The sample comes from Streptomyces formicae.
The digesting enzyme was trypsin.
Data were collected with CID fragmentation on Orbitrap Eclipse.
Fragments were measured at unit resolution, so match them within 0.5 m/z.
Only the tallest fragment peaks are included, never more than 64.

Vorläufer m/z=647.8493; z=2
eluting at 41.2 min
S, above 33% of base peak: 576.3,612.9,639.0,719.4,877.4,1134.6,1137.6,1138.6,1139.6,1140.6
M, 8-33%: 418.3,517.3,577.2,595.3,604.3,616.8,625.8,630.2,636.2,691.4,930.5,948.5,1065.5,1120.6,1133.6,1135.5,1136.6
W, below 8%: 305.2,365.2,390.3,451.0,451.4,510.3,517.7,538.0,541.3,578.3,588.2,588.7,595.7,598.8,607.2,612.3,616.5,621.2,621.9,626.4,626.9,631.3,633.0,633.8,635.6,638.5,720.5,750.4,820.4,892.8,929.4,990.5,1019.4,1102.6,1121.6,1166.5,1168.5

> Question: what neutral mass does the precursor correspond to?
1293.684 Da = 2 × (m/z − 1.00728).

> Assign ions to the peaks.
y5 576.3, y6 +D 691.4, y8 +GE 877.4, b1 +[TMTpro]-L 418.3, b3 +GE 604.3, b4 +D 719.4, b6 +TQ 948.5, b7 +A 1019.4, b8 +T 1120.6, b6-H2O 930.5, b8-H2O 1102.6, a1 390.3, p-H2O²⁺ 639.0, y5 13C 577.2, b4 13C 720.5, b8 13C 1121.6

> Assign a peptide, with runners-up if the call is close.
[TMTpro]-LGEDTQATR
Probability correct: 99%

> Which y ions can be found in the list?
y5, y6 and y8.